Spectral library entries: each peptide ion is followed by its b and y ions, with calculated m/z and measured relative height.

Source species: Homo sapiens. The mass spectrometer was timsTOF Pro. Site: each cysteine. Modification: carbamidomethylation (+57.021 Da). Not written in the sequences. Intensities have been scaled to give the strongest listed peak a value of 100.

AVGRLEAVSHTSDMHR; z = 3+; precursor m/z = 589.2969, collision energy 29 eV
312.178 7 [y2], 349.203 38 [b7^2], 384.235 37 [b4], 442.196 67 [y7^2], 443.218 42 [y3], 485.712 19 [y8^2]
510.783 29 [b10^2], 558.245 29 [y4], 561.307 48 [b11^2], 570.764 17 [y10^2], 626.362 29 [b6], 645.277 36 [y5]
662.336 43 [b13^2], 697.399 71 [b7], 727.856 32 [b14^2], 746.325 100 [y6], 796.468 48 [b8], 798.389 27 [y14^2]
883.384 32 [y7], 883.500 16 [b9], 970.416 17 [y8], 1269.564 30 [y11], 1323.665 29 [b13]

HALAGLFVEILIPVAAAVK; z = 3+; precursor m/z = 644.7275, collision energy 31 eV
469.758 64 [b9^2], 563.330 34 [b6], 582.842 22 [b11^2], 655.414 100 [y7], 710.398 63 [b7], 768.498 58 [y8]
881.582 12 [y9], 938.509 52 [b9], 1164.678 12 [b11]

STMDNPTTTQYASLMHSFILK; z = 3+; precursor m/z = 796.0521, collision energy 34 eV
260.197 64 [y2], 373.281 28 [y3], 435.154 38 [b4], 494.786 10 [y8^2], 520.349 66 [y4], 549.197 56 [b5]
607.381 20 [y5], 646.250 8 [b6], 719.382 31 [y12^2], 744.440 20 [y6], 769.905 47 [y13^2], 870.953 65 [y15^2]
875.481 41 [y7], 919.479 100 [y16^2], 949.393 34 [b9], 976.501 41 [y17^2], 988.565 27 [y8], 1034.014 41 [y18^2]
1075.597 9 [y9], 1099.535 44 [y19^2], 1146.634 24 [y10], 1309.697 51 [y11], 1437.756 25 [y12], 1511.668 32 [b14]
1538.804 8 [y13]

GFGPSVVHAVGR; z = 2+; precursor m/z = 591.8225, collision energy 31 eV
331.209 39 [y3], 539.305 19 [y5], 737.442 47 [y7], 852.436 100 [b9], 951.505 32 [b10]